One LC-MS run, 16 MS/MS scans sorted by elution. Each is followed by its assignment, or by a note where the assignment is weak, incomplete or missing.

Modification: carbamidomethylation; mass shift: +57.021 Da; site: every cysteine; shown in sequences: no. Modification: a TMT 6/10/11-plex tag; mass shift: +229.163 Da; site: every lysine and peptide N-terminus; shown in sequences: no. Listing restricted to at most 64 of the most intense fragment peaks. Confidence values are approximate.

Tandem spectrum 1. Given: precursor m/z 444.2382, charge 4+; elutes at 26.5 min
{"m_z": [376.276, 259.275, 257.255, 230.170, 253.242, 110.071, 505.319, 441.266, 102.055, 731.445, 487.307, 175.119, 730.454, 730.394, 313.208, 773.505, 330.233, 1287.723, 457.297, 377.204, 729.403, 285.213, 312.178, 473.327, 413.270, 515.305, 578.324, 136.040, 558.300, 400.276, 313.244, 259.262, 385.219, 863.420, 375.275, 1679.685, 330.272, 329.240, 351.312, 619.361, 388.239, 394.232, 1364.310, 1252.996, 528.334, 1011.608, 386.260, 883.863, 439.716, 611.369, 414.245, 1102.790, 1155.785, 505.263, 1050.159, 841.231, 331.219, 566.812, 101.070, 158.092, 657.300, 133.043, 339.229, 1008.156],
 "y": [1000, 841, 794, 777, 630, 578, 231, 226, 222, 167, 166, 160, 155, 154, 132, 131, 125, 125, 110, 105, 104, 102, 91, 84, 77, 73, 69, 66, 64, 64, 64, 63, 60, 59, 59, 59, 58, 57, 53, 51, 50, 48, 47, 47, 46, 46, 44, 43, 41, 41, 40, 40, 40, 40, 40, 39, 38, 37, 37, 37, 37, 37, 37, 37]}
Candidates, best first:
1. M[Oxidation]QHLRDENEK, 99%
Fragment ions: 376.276 = y1, 505.319 = y2, 619.361 = y3, 566.812 = y7++, 377.204 = b1, 505.263 = b2, 487.307 = y2-H2O, 730.394 = y4-H2O, 558.300 = y7-NH3++, 441.266 = b2-CH4SO, 578.324 = b3-CH4SO, 385.219 = internal-LRD, 101.070 = imm(Q), 102.055 = imm(E), 110.071 = imm(H), 230.170 = intact tag

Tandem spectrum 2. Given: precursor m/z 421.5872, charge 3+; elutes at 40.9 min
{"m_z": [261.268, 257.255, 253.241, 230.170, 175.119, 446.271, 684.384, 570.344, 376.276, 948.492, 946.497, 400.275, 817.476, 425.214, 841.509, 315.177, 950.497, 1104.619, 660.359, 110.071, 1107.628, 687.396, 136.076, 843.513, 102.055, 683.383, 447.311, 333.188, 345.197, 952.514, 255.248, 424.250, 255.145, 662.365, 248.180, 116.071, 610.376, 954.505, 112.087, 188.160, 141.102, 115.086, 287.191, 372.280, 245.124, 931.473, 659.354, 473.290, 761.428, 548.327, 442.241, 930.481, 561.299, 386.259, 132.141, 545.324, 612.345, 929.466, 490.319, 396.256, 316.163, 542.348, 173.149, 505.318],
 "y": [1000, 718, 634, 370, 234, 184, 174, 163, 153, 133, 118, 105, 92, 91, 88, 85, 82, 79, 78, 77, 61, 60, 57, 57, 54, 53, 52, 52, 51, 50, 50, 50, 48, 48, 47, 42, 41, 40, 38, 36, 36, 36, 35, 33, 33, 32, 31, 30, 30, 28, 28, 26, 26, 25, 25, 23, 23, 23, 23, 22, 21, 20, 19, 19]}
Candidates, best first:
1. DKDIASR, 90%
Fragment ions: 175.119 = y1, 333.188 = y3, 446.271 = y4, 561.299 = y5, 345.197 = b1, 817.476 = b3, 245.124 = y2-NH3, 315.177 = y3-H2O, 316.163 = y3-NH3, 112.087 = imm(R-NH3), 230.170 = intact tag

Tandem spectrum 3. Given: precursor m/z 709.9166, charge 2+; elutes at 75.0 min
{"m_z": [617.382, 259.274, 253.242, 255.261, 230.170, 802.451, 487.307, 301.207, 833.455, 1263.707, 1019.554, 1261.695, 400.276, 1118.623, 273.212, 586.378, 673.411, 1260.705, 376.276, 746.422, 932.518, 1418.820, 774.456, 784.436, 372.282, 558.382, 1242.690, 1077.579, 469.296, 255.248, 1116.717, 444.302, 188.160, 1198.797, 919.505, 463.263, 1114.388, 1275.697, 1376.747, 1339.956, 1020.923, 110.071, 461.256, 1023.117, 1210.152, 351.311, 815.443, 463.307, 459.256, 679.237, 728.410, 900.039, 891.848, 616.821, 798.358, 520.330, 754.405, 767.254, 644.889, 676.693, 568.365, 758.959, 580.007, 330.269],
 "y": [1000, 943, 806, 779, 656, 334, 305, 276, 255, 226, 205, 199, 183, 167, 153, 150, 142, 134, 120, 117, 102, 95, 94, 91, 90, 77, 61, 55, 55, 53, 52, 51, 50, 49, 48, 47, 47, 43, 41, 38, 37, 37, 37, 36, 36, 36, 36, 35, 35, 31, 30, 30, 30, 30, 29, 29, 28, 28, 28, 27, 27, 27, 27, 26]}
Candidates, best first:
1. AVSVSEPGSK, 99%
Fragment ions: 376.276 = y1, 463.307 = y2, 520.330 = y3, 617.382 = y4, 746.422 = y5, 833.455 = y6, 932.518 = y7, 1019.554 = y8, 1118.623 = y9, 301.207 = b1, 400.276 = b2, 487.307 = b3, 586.378 = b4, 673.411 = b5, 802.451 = b6, 728.410 = y5-H2O, 815.443 = y6-H2O, 469.296 = b3-H2O, 568.365 = b4-H2O, 784.436 = b6-H2O, 273.212 = a1, 372.282 = a2, 558.382 = a4, 774.456 = a6, 1418.820 = parent, 230.170 = intact tag

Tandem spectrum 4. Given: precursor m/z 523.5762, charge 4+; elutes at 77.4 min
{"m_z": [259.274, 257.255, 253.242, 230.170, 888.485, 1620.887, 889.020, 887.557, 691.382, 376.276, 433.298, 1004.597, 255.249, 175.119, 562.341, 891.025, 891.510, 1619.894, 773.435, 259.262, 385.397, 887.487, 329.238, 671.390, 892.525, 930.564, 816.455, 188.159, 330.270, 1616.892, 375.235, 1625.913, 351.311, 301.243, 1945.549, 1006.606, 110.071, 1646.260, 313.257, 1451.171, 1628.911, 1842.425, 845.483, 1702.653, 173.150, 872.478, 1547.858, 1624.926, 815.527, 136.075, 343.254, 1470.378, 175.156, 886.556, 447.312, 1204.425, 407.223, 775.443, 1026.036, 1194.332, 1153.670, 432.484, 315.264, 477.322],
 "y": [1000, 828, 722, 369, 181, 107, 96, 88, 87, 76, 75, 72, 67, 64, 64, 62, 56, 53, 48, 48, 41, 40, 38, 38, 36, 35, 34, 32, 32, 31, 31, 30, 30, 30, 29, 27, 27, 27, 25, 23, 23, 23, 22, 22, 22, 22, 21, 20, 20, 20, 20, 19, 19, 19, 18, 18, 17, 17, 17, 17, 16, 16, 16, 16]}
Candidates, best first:
1. VKEDIKEEGK, 90%
Fragment ions: 376.276 = y1, 433.298 = y2, 562.341 = y3, 691.382 = y4, 329.238 = b1, 930.564 = b4, 301.243 = a1, 230.170 = intact tag

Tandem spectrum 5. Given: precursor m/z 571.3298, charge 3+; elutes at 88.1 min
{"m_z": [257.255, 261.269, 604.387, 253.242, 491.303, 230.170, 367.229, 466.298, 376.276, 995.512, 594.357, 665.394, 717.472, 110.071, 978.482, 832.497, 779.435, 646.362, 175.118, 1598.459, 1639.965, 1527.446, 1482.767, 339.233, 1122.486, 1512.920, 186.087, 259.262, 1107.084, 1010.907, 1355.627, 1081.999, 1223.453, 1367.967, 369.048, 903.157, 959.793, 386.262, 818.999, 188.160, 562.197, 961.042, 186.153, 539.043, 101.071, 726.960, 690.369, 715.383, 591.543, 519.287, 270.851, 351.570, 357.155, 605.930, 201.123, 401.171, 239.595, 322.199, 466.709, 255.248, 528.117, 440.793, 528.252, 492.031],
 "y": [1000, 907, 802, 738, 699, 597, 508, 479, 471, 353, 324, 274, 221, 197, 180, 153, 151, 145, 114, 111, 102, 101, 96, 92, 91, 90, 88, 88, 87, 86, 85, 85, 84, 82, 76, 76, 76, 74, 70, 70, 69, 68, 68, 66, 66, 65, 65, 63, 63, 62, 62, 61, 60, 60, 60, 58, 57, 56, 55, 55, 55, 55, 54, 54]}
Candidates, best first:
1. HVQANTDILDK, 99%
Fragment ions: 376.276 = y1, 491.303 = y2, 604.387 = y3, 717.472 = y4, 832.497 = y5, 367.229 = b1, 466.298 = b2, 594.357 = b3, 665.394 = b4, 779.435 = b5, 995.512 = b7, 978.482 = b7-NH3, 339.233 = a1, 186.087 = internal-AN, 101.071 = imm(Q), 110.071 = imm(H), 230.170 = intact tag

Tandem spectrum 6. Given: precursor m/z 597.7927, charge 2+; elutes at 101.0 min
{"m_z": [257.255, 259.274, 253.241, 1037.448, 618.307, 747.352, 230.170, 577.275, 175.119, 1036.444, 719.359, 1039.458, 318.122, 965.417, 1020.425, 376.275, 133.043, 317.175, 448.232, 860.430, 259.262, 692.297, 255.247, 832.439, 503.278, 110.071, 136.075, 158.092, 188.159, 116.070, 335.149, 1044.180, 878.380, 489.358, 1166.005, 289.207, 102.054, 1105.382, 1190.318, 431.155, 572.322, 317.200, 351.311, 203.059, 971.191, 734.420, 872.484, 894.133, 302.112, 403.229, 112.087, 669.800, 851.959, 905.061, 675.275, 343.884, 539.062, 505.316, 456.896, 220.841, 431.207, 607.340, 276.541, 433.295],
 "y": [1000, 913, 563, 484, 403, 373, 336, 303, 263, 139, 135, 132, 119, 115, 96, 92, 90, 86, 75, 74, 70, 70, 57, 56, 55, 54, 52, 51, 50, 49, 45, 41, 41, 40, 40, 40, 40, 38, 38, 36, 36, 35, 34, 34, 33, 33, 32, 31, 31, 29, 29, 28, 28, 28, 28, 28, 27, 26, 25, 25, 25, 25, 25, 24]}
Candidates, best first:
1. SWDELCR, 50%
2. SWDEICR, 50%
Leucine and isoleucine cannot be told apart here.
Fragment ions (first sequence): 175.119 = y1, 335.149 = y2, 448.232 = y3, 577.275 = y4, 692.297 = y5, 878.380 = y6, 317.200 = b1, 503.278 = b2, 618.307 = b3, 747.352 = b4, 860.430 = b5, 158.092 = y1-NH3, 318.122 = y2-NH3, 431.207 = y3-NH3, 675.275 = y5-NH3, 289.207 = a1, 719.359 = a4, 832.439 = a5, 431.155 = internal-WDE, 102.054 = imm(E), 112.087 = imm(R-NH3), 133.043 = imm(C(cam)), 230.170 = intact tag

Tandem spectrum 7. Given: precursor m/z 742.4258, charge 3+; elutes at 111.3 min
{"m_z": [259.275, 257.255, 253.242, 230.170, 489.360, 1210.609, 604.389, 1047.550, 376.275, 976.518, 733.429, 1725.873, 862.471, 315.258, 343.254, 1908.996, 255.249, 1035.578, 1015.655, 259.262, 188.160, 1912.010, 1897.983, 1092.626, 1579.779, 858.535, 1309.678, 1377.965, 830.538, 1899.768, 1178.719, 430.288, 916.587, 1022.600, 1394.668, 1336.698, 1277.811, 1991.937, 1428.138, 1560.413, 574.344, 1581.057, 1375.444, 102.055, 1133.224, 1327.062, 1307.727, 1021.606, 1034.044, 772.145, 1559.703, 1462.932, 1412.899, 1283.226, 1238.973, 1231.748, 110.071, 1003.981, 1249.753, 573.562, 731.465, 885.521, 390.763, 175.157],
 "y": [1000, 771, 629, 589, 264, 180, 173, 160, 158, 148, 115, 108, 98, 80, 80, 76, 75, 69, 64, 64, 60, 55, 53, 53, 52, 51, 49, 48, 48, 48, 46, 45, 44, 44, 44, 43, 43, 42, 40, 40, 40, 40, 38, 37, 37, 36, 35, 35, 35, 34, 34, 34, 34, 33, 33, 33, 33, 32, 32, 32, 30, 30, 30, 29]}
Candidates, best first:
1. ISKEVYANEEDLK, 99%
Fragment ions: 376.275 = y1, 489.360 = y2, 604.389 = y3, 733.429 = y4, 862.471 = y5, 976.518 = y6, 1047.550 = y7, 1210.609 = y8, 1309.678 = y9, 343.254 = b1, 430.288 = b2, 916.587 = b4, 1015.655 = b5, 1178.719 = b6, 1249.753 = b7, 1231.748 = b7-H2O, 315.258 = a1, 102.055 = imm(E), 230.170 = intact tag

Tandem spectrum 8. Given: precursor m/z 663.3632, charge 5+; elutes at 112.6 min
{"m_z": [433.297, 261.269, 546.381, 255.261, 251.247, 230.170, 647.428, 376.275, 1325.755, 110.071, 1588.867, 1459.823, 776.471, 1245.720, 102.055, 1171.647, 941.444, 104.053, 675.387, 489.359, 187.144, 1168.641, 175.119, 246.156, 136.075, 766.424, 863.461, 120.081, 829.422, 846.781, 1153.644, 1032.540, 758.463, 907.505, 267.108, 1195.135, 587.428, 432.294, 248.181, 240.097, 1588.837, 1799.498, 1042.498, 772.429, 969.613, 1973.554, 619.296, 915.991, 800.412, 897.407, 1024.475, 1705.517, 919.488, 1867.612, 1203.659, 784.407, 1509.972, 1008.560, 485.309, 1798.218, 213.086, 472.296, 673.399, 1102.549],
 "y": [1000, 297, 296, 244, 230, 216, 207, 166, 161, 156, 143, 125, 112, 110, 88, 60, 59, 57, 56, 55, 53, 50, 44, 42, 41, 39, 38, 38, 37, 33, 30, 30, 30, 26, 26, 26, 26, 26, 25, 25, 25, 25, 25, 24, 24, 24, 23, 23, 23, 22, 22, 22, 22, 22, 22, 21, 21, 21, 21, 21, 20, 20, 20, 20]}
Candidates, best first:
1. KGPEVFEVDEHPRPQTTMETLGK, 99%
Fragment ions: 376.275 = y1, 433.297 = y2, 546.381 = y3, 647.428 = y4, 776.471 = y5, 907.505 = y6, 1008.560 = y7, 587.428 = b1, 969.613 = b5, 485.309 = b5++, 1245.720 = b7, 1459.823 = b9, 1588.867 = b10, 863.461 = b11++, 758.463 = y5-H2O, 1195.135 = b17-NH3++, 267.108 = internal-EH, 102.055 = imm(E), 104.053 = imm(M), 110.071 = imm(H), 120.081 = imm(F), 230.170 = intact tag

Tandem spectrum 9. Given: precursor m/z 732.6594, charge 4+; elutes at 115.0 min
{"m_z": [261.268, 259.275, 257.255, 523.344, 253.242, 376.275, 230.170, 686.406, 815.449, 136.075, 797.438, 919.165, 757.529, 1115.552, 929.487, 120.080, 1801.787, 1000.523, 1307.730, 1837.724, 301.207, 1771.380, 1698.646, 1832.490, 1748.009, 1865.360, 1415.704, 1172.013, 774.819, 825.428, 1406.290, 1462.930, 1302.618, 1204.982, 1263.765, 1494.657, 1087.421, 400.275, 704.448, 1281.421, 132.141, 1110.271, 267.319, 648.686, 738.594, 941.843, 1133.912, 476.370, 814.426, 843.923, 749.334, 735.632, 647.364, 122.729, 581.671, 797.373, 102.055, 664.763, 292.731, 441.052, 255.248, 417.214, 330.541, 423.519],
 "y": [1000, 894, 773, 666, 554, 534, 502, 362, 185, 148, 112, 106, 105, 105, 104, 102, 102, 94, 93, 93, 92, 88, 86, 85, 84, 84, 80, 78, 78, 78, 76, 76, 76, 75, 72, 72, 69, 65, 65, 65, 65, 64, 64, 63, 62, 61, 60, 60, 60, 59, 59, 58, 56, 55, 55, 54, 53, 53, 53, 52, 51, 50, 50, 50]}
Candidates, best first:
1. AVKPKDDEEIDANEYFK, 99%
Fragment ions: 376.275 = y1, 523.344 = y2, 686.406 = y3, 815.449 = y4, 929.487 = y5, 1000.523 = y6, 1115.552 = y7, 301.207 = b1, 400.275 = b2, 757.529 = b3, 797.438 = y4-H2O, 102.055 = imm(E), 120.080 = imm(F), 136.075 = imm(Y), 230.170 = intact tag

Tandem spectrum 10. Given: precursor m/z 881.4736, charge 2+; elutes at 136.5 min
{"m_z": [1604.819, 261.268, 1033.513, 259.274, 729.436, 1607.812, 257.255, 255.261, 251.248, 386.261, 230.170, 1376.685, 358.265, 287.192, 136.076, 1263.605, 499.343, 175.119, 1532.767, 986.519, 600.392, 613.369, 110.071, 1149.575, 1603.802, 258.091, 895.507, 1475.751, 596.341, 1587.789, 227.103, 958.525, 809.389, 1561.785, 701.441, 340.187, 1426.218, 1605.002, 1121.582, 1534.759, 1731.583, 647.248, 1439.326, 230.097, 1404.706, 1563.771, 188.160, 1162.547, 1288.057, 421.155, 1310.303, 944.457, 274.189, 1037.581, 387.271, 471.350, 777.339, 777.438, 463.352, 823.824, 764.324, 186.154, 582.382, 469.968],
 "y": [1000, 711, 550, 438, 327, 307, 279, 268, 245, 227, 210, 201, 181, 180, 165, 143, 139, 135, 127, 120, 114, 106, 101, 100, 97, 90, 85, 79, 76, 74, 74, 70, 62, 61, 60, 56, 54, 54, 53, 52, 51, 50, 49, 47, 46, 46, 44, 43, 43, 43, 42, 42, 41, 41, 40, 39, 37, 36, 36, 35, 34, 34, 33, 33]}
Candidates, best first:
1. GVLTEPCYPEIVR, 99%
Fragment ions: 175.119 = y1, 274.189 = y2, 387.271 = y3, 613.369 = y5, 1033.513 = y8, 1162.547 = y9, 1263.605 = y10, 1376.685 = y11, 1475.751 = y12, 287.192 = b1, 386.261 = b2, 499.343 = b3, 600.392 = b4, 729.436 = b5, 986.519 = b7, 1149.575 = b8, 596.341 = y5-NH3, 582.382 = b4-H2O, 358.265 = a2, 471.350 = a3, 701.441 = a5, 958.525 = a7, 1121.582 = a8, 340.187 = internal-PEI, 421.155 = internal-PCY, 647.248 = internal-PCYPE, 136.076 = imm(Y), 230.170 = intact tag

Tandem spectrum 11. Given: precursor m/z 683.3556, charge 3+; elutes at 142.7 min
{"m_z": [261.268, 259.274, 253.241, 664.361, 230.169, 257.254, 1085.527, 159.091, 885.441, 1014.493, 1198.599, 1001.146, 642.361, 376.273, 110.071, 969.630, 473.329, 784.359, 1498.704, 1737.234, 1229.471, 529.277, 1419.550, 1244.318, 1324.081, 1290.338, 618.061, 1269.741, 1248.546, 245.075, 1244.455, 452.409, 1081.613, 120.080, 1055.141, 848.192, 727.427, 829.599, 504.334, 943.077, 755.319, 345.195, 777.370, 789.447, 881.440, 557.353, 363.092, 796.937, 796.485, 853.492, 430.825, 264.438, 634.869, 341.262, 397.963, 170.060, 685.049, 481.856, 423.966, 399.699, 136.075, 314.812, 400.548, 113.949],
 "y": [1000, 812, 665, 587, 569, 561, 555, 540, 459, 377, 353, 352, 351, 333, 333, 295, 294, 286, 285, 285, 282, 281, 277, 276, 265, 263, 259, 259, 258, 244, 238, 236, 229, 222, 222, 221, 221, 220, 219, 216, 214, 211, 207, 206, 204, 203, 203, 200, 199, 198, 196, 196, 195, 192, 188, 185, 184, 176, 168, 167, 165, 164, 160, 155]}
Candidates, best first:
1. DPSLQDEALWCQK, 99%
Fragment ions: 376.273 = y1, 504.334 = y2, 664.361 = y3, 345.195 = b1, 529.277 = b3, 642.361 = b4, 885.441 = b6, 1014.493 = b7, 1085.527 = b8, 1198.599 = b9, 159.091 = imm(W), 230.169 = intact tag

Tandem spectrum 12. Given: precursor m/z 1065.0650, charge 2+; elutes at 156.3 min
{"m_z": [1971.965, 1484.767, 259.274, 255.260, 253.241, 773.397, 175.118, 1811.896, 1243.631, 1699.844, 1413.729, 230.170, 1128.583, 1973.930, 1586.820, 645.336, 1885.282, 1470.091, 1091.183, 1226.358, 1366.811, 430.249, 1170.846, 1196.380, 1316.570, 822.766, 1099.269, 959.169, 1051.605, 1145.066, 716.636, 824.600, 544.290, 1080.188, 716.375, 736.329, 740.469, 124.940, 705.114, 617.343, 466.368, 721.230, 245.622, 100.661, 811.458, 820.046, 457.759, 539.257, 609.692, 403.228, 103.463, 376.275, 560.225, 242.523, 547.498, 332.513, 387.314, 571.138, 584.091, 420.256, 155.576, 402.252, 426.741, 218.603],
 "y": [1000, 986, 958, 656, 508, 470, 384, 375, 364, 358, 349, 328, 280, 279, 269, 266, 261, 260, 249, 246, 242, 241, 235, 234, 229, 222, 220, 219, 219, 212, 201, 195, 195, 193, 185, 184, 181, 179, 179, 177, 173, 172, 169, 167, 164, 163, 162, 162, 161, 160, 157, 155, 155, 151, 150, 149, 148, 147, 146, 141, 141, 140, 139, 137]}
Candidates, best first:
1. AENTAGLGQGWAIVEVER, 99%
Fragment ions: 175.118 = y1, 403.228 = y3, 1243.631 = y11, 1413.729 = y13, 1484.767 = y14, 1699.844 = y16, 430.249 = b2, 544.290 = b3, 645.336 = b4, 716.375 = b5, 773.397 = b6, 1128.583 = b10, 1811.896 = y17-NH3, 402.252 = a2, 617.343 = a4, 230.170 = intact tag

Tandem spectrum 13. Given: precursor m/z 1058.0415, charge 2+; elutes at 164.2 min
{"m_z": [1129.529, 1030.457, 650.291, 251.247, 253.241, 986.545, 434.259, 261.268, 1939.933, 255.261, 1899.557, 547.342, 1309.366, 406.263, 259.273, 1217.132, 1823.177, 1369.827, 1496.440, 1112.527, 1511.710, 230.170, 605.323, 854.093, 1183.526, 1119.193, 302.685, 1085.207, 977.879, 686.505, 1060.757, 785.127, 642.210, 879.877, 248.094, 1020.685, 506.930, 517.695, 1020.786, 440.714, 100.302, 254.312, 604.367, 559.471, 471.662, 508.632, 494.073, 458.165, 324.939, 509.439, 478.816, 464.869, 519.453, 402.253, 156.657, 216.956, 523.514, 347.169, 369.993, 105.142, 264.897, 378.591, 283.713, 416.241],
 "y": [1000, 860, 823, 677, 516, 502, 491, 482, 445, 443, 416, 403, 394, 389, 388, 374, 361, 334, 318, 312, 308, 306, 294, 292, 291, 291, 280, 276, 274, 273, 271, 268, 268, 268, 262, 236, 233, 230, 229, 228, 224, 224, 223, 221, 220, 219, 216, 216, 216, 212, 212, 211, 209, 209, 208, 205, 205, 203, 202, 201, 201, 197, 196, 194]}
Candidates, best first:
1. GFIGPGIDVPAPDMGTGER, 90%
Fragment ions: 650.291 = y6, 1030.457 = y10, 1129.529 = y11, 1511.710 = y15, 434.259 = b2, 547.342 = b3, 604.367 = b4, 986.545 = b8, 406.263 = a2, 230.170 = intact tag

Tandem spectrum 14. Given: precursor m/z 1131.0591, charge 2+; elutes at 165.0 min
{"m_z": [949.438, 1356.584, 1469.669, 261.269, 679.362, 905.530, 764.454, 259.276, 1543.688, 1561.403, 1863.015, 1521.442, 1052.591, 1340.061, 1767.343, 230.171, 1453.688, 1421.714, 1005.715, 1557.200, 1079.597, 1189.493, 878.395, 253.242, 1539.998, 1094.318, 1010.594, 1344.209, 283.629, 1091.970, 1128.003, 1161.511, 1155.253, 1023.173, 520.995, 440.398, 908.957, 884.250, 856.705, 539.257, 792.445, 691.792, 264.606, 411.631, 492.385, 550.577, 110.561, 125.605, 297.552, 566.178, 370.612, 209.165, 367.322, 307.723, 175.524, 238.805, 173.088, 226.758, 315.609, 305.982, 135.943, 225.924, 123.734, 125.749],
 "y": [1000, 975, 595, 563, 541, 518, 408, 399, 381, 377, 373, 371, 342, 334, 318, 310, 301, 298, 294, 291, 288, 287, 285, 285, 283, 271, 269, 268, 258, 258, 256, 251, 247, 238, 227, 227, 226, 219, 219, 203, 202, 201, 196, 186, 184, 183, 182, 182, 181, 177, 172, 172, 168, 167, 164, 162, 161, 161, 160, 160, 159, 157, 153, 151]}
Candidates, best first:
1. ATYNIIFMEPSPEGGSYR, 90%
Fragment ions: 539.257 = y5, 949.438 = y9, 1356.584 = y12, 1469.669 = y13, 679.362 = b4, 792.445 = b5, 905.530 = b6, 1052.591 = b7, 764.454 = a5, 230.171 = intact tag

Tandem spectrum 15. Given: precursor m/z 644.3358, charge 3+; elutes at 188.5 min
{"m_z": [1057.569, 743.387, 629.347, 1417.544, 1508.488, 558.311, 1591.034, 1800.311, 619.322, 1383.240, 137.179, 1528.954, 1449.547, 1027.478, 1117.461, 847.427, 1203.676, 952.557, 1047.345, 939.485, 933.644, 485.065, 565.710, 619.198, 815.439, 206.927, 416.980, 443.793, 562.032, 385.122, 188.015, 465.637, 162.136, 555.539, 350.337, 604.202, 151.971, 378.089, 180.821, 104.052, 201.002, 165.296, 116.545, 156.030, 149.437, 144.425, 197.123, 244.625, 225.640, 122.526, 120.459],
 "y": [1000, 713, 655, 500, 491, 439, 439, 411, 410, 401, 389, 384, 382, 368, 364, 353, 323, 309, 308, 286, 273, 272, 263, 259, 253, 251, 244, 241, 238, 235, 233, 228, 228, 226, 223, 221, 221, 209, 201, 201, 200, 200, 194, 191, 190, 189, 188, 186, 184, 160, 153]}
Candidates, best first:
1. AQEANMPLLDAIMER, 90%
Fragment ions: 619.322 = y5, 847.427 = y7, 1057.569 = y9, 558.311 = b3, 629.347 = b4, 743.387 = b5, 104.052 = imm(M)

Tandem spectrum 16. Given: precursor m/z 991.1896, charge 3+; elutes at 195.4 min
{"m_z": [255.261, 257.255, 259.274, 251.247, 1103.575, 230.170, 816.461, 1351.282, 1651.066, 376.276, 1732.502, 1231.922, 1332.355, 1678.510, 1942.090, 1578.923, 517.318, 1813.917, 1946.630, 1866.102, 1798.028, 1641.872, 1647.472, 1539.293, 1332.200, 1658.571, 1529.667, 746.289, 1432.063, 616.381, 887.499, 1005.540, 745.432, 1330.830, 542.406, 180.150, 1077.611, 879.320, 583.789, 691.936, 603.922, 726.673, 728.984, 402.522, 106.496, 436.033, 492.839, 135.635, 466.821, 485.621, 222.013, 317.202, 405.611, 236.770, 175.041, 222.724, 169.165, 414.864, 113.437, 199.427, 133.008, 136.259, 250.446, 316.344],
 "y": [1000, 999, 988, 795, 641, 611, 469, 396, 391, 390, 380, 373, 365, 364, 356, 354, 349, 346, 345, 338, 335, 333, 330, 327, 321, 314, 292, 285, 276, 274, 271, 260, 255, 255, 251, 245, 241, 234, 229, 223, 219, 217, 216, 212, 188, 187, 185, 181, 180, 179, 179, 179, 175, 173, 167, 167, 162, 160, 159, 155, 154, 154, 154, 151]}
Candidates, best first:
1. SISVEAATDIFMGLDDNKDDK, 90%
Fragment ions: 376.276 = y1, 1077.611 = y5, 317.202 = b1, 517.318 = b3, 616.381 = b4, 745.432 = b5, 816.461 = b6, 887.499 = b7, 1103.575 = b9, 230.170 = intact tag

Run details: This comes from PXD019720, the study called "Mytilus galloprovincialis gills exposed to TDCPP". In terms of species, the sample is from Mytilus galloprovincialis. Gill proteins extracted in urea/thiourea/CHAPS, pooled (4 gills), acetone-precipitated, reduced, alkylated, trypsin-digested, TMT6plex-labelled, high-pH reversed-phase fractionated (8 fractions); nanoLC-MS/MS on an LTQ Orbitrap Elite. Recorded for this sample: run type: fraction series; material: gills; mixed conditions: control, solvent control (acetone) and TDCPP 10 µg/L at 7 and 28 days; extract: high pH reversed-phase peptide fraction; fraction: fraction 4. Cleavage enzyme: trypsin. The spectra were recorded on LTQ Orbitrap Elite.